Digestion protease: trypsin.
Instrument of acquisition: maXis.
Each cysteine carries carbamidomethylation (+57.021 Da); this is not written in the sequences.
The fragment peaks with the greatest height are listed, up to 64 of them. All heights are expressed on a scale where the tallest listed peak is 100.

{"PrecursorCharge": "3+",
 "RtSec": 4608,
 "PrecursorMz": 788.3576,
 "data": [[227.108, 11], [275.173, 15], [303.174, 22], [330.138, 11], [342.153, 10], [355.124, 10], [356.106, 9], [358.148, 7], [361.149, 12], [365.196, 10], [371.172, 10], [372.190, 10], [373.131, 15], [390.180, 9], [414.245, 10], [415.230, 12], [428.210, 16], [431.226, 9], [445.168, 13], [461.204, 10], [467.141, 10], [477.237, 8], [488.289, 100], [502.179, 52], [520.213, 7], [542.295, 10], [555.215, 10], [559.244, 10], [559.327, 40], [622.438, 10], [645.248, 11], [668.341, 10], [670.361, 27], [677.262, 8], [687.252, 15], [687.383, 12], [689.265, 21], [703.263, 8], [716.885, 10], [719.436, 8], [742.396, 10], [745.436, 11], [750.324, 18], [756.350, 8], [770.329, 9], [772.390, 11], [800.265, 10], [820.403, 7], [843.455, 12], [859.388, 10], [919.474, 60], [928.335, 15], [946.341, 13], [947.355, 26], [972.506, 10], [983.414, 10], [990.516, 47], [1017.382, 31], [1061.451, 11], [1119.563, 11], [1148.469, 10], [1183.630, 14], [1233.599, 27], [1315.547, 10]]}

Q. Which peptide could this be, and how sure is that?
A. DQEEWEEAINEAMTQAPLMK
Probability: 0.99

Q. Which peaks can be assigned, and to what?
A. 355.124 (b(3)-H2O), 356.106 (b(3)-NH3), 373.131 (b(3)), 445.168 (int. EEW), 488.289 (y(4)), 502.179 (b(4)), 542.295 (y(5)-NH3), 559.327 (y(5)), 670.361 (y(6)-NH3), 687.383 (y(6)), 800.265 (b(6)-NH3), 919.474 (y(8)), 928.335 (b(7)-H2O), 946.341 (b(7)), 972.506 (y(9)-H2O), 990.516 (y(9)), 1017.382 (b(8)), 1119.563 (y(10)), 1233.599 (y(11))

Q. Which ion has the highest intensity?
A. m/z 488.289 is assigned as y(4), that is, the last 4 residues (PLMK), charge 1+.